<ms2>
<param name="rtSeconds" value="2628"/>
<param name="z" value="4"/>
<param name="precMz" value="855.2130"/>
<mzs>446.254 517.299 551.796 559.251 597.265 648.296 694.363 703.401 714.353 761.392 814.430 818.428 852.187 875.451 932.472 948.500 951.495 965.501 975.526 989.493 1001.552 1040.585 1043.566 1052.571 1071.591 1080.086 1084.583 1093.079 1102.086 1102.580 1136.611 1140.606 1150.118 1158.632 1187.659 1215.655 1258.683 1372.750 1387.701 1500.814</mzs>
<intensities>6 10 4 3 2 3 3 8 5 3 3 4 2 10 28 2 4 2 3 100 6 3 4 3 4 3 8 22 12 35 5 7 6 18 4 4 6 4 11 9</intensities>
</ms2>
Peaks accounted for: y5 at 517.299, y7 at 703.401, y8 at 818.428, y9 at 875.451, y10 at 932.472, y11 at 989.493, y12 at 1102.580, y12^2+ at 551.796, y13 at 1215.655, y32^3+ at 1043.566, b7 at 648.296, b8 at 761.392, b12 at 1187.659, b13 at 1258.683, b14^2+ at 694.363, b15 at 1500.814, b19^2+ at 951.495, b22^2+ at 1102.086, b23^2+ at 1158.632, y12-H2O at 1084.583, b6-H2O at 559.251, b22-H2O^2+ at 1093.079, b23-NH3^2+ at 1150.118
Rank 1: FAAGTEAIANKLAELSEKGVTTIIGGGDSVAAVEK (almost certain)
PTMs: none
Molecular formula: C149H249N39O52
Calculated mass: 3416.8039 Da
Bond coverage: 16 of 34
Source protein: Phosphoglycerate kinase 1, chloroplastic (PGK1, Q9LD57)
Residues whose order the peaks leave open: F1-A3, G4-A7, A9-L12, S16-G19, V20-T22, S29-V30, A31-K35

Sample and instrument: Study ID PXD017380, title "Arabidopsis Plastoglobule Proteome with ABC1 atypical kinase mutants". Sample origin: Arabidopsis thaliana. Experimental condition: strain: Col-0; time: 2.5 weeks growth; medium: soil, 16 hour photoperiod. Proteolysis was carried out with trypsin. Spectrometer: Q Exactive.